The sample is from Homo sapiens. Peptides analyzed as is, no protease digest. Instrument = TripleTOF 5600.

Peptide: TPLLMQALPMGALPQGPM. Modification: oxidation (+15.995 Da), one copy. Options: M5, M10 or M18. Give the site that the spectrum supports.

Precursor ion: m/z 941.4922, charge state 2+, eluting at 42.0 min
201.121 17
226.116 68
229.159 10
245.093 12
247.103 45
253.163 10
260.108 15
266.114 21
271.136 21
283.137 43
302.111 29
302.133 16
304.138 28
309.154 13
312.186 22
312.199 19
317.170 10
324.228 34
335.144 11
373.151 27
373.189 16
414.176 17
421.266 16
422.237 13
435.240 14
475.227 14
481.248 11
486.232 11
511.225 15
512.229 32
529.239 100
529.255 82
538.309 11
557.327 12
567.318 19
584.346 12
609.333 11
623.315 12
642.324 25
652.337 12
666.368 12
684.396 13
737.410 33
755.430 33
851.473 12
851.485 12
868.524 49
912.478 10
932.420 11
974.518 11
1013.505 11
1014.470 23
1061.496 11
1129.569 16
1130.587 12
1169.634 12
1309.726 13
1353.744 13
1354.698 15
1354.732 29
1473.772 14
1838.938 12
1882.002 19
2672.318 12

Site assignment: M10 (TPLLMQALPM(ox)GALPQGPM). For b7 at 755.430, b8 at 868.524 and y10 at 1014.470, M10 gives a match and placement on M5 gives none. ion(s): y2 at 247.103, y3 at 304.138 and y5 at 529.239 | fits: M10 | does not fit: M18.

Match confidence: 0.99
Interpreted peaks: 247.10 y2, 304.14 y3, 312.19 b3, 324.23 PLL internal, 373.19 LMQ internal, 512.23 y5-NH3, 529.24 y5, 538.31 b5-H2O, 642.32 y6, 666.37 b6-H2O, 684.40 b6, 737.41 b7-H2O, 755.43 b7, 851.47 b8-NH3, 868.52 b8, 1014.47 y10, 1169.63 b11, 1353.74 b13, 1882.00 precursor